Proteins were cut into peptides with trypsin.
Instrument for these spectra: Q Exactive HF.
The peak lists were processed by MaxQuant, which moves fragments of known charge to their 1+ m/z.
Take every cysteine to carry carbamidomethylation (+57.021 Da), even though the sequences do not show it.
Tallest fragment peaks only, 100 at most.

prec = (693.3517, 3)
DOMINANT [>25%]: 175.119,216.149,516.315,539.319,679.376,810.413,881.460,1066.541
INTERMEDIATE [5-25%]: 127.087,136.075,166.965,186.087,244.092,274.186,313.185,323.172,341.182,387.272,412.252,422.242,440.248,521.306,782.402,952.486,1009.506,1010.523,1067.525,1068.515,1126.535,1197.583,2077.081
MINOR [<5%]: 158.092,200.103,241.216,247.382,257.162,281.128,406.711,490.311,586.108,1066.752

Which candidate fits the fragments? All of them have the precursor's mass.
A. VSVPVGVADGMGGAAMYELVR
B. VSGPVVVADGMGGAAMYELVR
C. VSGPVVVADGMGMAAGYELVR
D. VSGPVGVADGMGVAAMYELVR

B. How many b and y ions does each candidate match? 13 for A, 15 for B, 12 for C and 13 for D.

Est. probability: 99%
What each peak is: 136.075 [imm(Y)], 158.092 [y1-NH3], 175.119 [y1], 186.087 [int. GGA], 200.103 [int. GAA], 244.092 [int. ADG], 257.162 [y2-NH3], 274.186 [y2], 313.185 [a4], 323.172 [b4-H2O], 341.182 [b4], 387.272 [y3], 412.252 [a5], 422.242 [b5-H2O], 440.248 [b5], 516.315 [y4], 521.306 [b6-H2O], 539.319 [b6], 679.376 [y5], 810.413 [y6], 881.460 [b10], 952.486 [y8], 1009.506 [y9], 1066.541 [y10], 1126.535 [b13], 1197.583 [b14]